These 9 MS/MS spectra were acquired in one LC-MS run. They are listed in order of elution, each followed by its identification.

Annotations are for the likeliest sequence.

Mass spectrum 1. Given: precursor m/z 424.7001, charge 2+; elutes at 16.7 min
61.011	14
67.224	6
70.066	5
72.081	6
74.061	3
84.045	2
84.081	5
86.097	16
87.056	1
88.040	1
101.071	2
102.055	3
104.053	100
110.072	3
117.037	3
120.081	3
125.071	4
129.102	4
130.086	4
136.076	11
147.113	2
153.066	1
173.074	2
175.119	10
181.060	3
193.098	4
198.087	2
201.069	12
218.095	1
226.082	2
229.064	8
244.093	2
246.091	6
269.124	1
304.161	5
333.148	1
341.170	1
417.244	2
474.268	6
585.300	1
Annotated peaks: 84.045 [immonium E-H2O]; 86.097 [immonium L/I]; 87.056 [immonium N]; 102.055 [immonium E]; 104.053 [immonium M]; 175.119 [y1]; 218.095 [a2]; 226.082 [internal NE-H2O]; 229.064 [b2-NH3]; 244.093 [internal NE]; 246.091 [b2]; 304.161 [y2]; 417.244 [y3]; 474.268 [y4]; 585.300 [y5-H2O]
Sequence: MNEGLER (0.99)
Mods: none; Explained intensity: 62%; Bonds covered: 5 of 6; Source protein: TIR domain protein (BG04_4572, A0A0B6AD42); Location: 47-53; Observed mass: 847.386 Da

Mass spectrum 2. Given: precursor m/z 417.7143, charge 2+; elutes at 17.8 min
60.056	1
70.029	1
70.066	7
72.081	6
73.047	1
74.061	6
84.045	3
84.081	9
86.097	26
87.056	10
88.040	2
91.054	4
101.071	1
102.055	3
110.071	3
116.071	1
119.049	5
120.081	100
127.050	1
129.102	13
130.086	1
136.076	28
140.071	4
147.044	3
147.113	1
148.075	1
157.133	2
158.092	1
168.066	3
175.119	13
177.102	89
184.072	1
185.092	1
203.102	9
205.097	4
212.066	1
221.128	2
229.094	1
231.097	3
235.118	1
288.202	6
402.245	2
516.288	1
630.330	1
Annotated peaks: 86.097 [immonium L/I]; 87.056 [immonium N]; 120.081 [immonium F]; 158.092 [y1-NH3]; 175.119 [y1]; 177.102 [a2]; 205.097 [b2]; 229.094 [internal NN]; 288.202 [y2]; 402.245 [y3]; 516.288 [y4]; 630.330 [y5]
Sequence: GFNNNIR (0.99)
Mods: none; Explained intensity: 66%; Bonds covered: 5 of 6; Source protein: DinB superfamily protein (BG04_4824, A0A0B6AHM5); Location: 34-40; Observed mass: 833.414 Da

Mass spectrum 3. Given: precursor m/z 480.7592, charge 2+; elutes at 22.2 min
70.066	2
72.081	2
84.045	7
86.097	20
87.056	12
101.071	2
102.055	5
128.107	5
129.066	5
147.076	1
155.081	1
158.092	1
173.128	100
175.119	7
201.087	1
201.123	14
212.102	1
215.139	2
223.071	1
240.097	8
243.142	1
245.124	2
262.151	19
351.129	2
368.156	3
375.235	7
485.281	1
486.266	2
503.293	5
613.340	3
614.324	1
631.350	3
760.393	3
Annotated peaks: 84.045 [immonium E-H2O]; 86.097 [immonium L/I]; 101.071 [immonium Q]; 102.055 [immonium E]; 158.092 [y1-NH3]; 173.128 [a2]; 175.119 [y1]; 201.123 [b2]; 243.142 [y4-H2O++]; 245.124 [y2-NH3]; 262.151 [y2]; 375.235 [y3]; 485.281 [y4-H2O]; 486.266 [y4-NH3]; 503.293 [y4]; 613.340 [y5-H2O]; 614.324 [y5-NH3]; 631.350 [y5]; 760.393 [y6]
Sequence: SLEQQISR (0.99)
Mods: none; Explained intensity: 82%; Bonds covered: 6 of 7; Source protein: Uncharacterized protein (BG04_778, A0A0B6AS13); Location: 71-78; Observed mass: 959.504 Da

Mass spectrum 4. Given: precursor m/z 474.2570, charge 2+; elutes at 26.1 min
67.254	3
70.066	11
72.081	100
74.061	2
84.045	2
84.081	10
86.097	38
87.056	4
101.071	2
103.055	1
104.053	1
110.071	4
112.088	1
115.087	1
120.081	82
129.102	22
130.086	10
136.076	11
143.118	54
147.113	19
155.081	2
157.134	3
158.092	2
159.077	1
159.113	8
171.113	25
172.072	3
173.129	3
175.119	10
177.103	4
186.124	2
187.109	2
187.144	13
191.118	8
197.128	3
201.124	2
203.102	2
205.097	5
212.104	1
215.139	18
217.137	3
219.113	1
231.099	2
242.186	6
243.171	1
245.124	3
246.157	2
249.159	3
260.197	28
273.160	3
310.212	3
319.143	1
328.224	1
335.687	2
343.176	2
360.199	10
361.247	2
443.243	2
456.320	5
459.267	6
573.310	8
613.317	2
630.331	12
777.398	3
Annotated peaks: 72.081 [immonium V]; 87.056 [immonium N]; 112.088 [immonium R-NH3]; 120.081 [immonium F]; 143.118 [a2]; 158.092 [y1-NH3]; 171.113 [b2]; 172.072 [internal GN]; 175.119 [y1]; 177.103 [internal FG-CO]; 191.118 [internal AF-CO]; 205.097 [internal FG]; 219.113 [internal AF]; 246.157 [y2]; 319.143 [internal FGN]; 343.176 [y3-NH3]; 360.199 [y3]; 459.267 [y4]; 573.310 [y5]; 630.331 [y6]; 777.398 [y7]
Sequence: VAFGNVNAR (0.99)
Mods: none; Explained intensity: 57%; Bonds covered: 7 of 8; Source protein: DNA mismatch repair protein MutS (mutS, A0A0B6AVR5); Location: 345-353; Observed mass: 946.499 Da

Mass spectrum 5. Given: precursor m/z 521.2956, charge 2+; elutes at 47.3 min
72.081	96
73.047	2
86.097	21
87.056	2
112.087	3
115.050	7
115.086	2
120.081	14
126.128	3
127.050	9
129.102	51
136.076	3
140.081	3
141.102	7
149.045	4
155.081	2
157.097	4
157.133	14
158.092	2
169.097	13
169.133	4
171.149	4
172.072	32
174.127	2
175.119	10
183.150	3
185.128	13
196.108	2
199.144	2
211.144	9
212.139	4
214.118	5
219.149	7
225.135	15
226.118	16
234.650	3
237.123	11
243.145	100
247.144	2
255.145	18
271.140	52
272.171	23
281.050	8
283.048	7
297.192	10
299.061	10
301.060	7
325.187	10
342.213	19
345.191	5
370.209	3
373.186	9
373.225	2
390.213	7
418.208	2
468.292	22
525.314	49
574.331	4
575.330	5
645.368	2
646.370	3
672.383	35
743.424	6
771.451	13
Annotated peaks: 72.081 [immonium V]; 87.056 [a2]; 112.087 [immonium R-NH3]; 115.050 [b2]; 120.081 [immonium F]; 129.102 [internal GV-CO]; 155.081 [internal GP]; 157.097 [internal GV]; 158.092 [y1-NH3]; 171.149 [internal VV-CO]; 172.072 [b3]; 175.119 [y1]; 199.144 [internal VV]; 214.118 [internal GGV]; 219.149 [internal VF-CO]; 243.145 [a4]; 247.144 [internal VF]; 255.145 [y2-NH3]; 271.140 [b4]; 272.171 [y2]; 342.213 [a5]; 370.209 [b5]; 468.292 [y4]; 525.314 [y5]; 672.383 [y6]; 771.451 [y7]
Sequence: GGGVVFGPVPR (0.99)
Mods: none; Explained intensity: 69%; Bonds covered: 8 of 10; Source protein: Large ribosomal subunit protein uL4 (rplD, A0A0B6AFX0); Location: 85-95; Observed mass: 1040.577 Da

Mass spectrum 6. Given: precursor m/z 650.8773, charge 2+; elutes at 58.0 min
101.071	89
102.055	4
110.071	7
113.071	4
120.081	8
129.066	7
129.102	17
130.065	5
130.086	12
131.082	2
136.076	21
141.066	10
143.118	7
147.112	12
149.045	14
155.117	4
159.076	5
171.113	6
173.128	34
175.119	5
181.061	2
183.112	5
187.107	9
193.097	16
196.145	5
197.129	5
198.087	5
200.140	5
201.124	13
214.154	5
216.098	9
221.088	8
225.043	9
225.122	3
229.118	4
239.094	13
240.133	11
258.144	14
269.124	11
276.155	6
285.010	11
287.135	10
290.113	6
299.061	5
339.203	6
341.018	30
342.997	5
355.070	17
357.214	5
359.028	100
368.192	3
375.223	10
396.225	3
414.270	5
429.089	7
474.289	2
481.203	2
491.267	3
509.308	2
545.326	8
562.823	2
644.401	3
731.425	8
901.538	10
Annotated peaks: 101.071 [immonium Q]; 102.055 [immonium E]; 129.102 [y1-H2O]; 130.086 [y1-NH3]; 131.082 [a2]; 141.066 [b2-H2O]; 147.112 [y1]; 159.076 [b2]; 258.144 [y2-H2O]; 269.124 [b3-H2O]; 276.155 [y2]; 287.135 [b3]; 357.214 [y3-H2O]; 375.223 [y3]; 474.289 [y4]; 545.326 [y5]; 644.401 [y6]; 731.425 [y7]; 901.538 [y9]
Sequence: ASQLGLSVAVVEK (0.99)
Mods: none; Explained intensity: 34%; Bonds covered: 10 of 12; Source protein: Dihydrolipoyl dehydrogenase (lpdA, A0A0B6AR67); Location: 23-35; Observed mass: 1299.740 Da

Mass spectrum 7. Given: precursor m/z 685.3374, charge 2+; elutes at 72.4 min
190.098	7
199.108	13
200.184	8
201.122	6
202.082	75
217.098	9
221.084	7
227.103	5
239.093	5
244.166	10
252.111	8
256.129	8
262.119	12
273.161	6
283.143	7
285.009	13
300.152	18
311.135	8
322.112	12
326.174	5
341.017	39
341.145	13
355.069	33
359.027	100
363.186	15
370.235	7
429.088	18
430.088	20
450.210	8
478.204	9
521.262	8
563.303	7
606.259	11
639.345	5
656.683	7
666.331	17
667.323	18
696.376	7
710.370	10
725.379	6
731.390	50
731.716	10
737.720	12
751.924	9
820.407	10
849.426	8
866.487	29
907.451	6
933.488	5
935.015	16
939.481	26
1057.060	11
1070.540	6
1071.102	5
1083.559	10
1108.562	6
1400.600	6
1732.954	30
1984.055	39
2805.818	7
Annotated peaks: 300.152 [b3]; 363.186 [y3]; 563.303 [y5]; 710.370 [y6]; 820.407 [y7-H2O]; 939.481 [y8]
Sequence: EGLMTQFSLSEK (0.90)
Mods: none; Explained intensity: 10%; Bonds covered: 5 of 11; Source protein: DNA gyrase subunit A (gyrA, A0A0B6ALX9); Location: 408-419; Observed mass: 1368.660 Da

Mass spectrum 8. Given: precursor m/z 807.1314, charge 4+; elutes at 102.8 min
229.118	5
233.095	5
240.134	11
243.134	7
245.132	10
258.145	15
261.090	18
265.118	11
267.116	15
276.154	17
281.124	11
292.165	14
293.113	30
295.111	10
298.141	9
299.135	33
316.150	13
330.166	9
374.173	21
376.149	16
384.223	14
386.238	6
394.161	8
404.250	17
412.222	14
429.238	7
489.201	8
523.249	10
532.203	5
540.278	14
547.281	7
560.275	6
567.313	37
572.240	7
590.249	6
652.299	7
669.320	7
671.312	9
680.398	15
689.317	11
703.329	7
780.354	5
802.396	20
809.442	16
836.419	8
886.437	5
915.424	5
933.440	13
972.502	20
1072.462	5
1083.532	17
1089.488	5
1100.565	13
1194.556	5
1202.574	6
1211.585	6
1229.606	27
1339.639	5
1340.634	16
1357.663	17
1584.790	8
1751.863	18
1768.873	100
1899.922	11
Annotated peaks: 229.118 [internal DL]; 233.095 [internal TM]; 243.134 [internal EI]; 245.132 [internal LM]; 258.145 [y2-H2O]; 261.090 [internal ME]; 265.118 [internal YE-CO]; 267.116 [internal MY-CO]; 276.154 [y2]; 281.124 [internal PSN-H2O]; 292.165 [internal YK]; 293.113 [internal YE]; 295.111 [internal MY]; 298.141 [b3-H2O]; 299.135 [internal PSN]; 316.150 [b3]; 330.166 [internal TDL]; 374.173 [internal LME]; 376.149 [internal YET-H2O]; 386.238 [y3-H2O]; 394.161 [internal YET]; 404.250 [y3]; 412.222 [internal PSNL]; 429.238 [b4]; 489.201 [internal DLME]; 540.278 [internal PSNLQ]; 560.275 [b5]; 567.313 [y4]; 669.320 [internal PSNLQE]; 671.312 [b6-H2O]; 680.398 [y5]; 689.317 [b6]; 802.396 [b7]; 809.442 [y6]; 836.419 [y13++]; 915.424 [b8-H2O]; 933.440 [b8]; 972.502 [y7]; 1083.532 [y8-NH3]; 1100.565 [y8]; 1211.585 [y9-H2O]; 1229.606 [y9]; 1340.634 [y10-NH3]; 1357.663 [y10]; 1584.790 [y12]; 1751.863 [y14-NH3]; 1768.873 [y14]; 1899.922 [y15]
Sequence: VTDLMEIMYETMPSNLQEQYEIYKEK (0.99)
Mods: none; Explained intensity: 87%; Bonds covered: 19 of 25; Source protein: Pyruvate dehydrogenase E1 component subunit alpha (pdhA, A0A0B6ALP0); Location: 343-368; Observed mass: 3224.496 Da

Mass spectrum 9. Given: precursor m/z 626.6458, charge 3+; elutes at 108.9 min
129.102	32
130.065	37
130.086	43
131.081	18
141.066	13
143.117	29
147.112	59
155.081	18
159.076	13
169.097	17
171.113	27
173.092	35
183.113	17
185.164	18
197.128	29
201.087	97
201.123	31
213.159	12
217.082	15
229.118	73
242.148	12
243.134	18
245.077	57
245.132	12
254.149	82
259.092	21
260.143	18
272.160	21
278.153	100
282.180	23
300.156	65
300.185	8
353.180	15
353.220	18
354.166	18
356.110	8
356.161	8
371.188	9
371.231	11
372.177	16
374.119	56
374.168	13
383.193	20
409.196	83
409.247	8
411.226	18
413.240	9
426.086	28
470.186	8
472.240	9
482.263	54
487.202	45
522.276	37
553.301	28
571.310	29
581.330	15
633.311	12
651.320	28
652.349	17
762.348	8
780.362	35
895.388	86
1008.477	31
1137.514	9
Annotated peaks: 129.102 [y1-H2O]; 130.086 [y1-NH3]; 131.081 [a2]; 141.066 [b2-H2O]; 143.117 [internal AV-CO]; 147.112 [y1]; 159.076 [b2]; 171.113 [internal AV]; 173.092 [internal EA-CO]; 183.113 [internal SL-H2O]; 185.164 [internal LV-CO]; 201.087 [internal EA]; 201.123 [internal SL]; 213.159 [internal LV]; 217.082 [internal DE-CO]; 229.118 [internal VE]; 242.148 [internal AVA]; 243.134 [internal EL]; 245.077 [internal DE]; 245.132 [internal LM]; 254.149 [b3-H2O]; 259.092 [internal EE]; 260.143 [y2-H2O]; 272.160 [b3]; 278.153 [y2]; 300.156 [internal VEA]; 353.220 [b4-H2O]; 354.166 [internal EEL-H2O]; 356.110 [internal DEE-H2O]; 371.231 [b4]; 372.177 [internal EEL]; 374.119 [internal DEE]; 409.196 [y3]; 413.240 [internal LVEA]; 482.263 [b5-H2O]; 487.202 [internal ELDE]; 522.276 [y4]; 553.301 [b6-H2O]; 571.310 [b6]; 633.311 [y5-H2O]; 651.320 [y5]; 762.348 [y6-H2O]; 780.362 [y6]; 895.388 [y7]; 1008.477 [y8]; 1137.514 [y9]
Sequence: ASLVEAVAELDEELMMK (0.99)
Mods: none; Explained intensity: 84%; Bonds covered: 13 of 16; Source protein: Elongation factor G (fusA, A0A0B6ALB8); Location: 212-228; Observed mass: 1876.916 Da

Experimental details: The sample was prepared from Priestia megaterium NBRC 15308 = ATCC 14581. Recorded for this sample: strain: NBRC 15308 (ATCC 14581). Digestion of the proteins employed trypsin. These spectra were measured on Q Exactive.